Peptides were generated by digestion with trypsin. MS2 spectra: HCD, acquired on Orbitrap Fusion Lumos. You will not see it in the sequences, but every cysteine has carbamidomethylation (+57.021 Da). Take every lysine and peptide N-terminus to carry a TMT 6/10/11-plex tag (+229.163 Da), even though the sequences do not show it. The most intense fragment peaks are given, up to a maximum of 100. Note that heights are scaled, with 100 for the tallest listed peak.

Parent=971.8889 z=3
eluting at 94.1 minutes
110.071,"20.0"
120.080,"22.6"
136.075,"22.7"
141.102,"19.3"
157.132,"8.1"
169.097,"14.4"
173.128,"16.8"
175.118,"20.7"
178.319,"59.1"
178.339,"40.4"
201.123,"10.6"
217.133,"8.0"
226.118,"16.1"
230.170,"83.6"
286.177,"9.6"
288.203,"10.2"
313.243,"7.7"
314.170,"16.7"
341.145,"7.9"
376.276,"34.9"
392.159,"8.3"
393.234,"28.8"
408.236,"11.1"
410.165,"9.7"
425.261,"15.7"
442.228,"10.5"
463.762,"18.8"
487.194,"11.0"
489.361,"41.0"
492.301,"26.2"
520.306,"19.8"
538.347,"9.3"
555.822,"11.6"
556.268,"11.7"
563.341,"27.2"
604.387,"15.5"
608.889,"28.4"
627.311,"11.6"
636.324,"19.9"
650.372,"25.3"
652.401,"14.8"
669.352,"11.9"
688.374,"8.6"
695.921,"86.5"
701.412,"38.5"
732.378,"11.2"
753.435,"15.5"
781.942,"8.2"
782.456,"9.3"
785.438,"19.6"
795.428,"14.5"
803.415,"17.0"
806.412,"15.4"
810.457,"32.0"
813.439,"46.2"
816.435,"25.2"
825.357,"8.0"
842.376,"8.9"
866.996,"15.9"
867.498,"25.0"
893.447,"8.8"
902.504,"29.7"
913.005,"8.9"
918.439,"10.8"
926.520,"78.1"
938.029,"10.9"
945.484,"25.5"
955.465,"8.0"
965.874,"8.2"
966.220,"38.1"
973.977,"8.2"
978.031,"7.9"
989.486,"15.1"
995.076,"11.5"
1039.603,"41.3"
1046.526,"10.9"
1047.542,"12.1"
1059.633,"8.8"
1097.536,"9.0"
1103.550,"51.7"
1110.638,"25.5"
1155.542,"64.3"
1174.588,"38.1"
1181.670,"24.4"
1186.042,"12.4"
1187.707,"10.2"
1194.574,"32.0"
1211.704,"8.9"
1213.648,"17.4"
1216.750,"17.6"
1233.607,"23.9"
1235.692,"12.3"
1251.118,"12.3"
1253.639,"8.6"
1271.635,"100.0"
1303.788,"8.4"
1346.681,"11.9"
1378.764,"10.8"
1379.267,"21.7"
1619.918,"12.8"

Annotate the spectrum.
695.921 → y9(2+)
230.170 → whole tag
926.520 → b6
813.439 → b5
1039.603 → b7
489.361 → y2
966.220 → p-NH3(3+)
376.276 → y1
810.457 → y12(2+)
902.504 → y14(2+)
393.234 → b1
608.889 → y7(2+)
563.341 → b3
492.301 → b2
1110.638 → b8
650.372 → b4
867.498 → y13(2+) 13C
1181.670 → b9
136.075 → imm Y
785.438 → a5
1216.750 → y7
866.996 → y13(2+)
604.387 → y3
753.435 → y10(2+)
652.401 → y8(2+)
795.428 → b5-H2O
1619.918 → y12
938.029 → y15(2+)
1211.704 → y20(2+)
1303.788 → y8
965.874 → p-H2O(3+)
781.942 → y11(2+)

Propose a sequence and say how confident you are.
YVASYLLAALGGN[Deamidated]SSPSAKDIK
Posterior probability: 98%

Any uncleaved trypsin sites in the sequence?
Yes, 1; the enzyme did not cut after K19.